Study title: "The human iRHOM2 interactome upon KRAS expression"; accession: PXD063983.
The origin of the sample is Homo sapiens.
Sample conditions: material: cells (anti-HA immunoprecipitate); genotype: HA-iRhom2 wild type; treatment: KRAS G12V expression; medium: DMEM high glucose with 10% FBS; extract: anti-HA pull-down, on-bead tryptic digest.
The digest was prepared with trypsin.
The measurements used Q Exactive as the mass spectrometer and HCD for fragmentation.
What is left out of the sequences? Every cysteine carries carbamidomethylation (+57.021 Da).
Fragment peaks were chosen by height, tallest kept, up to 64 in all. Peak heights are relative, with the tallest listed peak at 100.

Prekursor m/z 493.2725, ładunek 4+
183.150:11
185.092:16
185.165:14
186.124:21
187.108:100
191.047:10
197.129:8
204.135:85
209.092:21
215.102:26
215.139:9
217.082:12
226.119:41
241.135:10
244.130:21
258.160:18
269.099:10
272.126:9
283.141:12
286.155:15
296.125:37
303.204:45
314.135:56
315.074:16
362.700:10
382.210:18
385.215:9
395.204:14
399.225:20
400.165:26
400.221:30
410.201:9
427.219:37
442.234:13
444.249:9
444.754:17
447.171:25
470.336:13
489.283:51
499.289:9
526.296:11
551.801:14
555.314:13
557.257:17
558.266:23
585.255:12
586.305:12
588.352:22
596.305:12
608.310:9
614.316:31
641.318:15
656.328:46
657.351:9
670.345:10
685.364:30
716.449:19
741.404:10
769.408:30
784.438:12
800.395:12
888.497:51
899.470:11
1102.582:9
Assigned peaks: none
ID: no confident match
Measured neutral mass: 1969.061 Da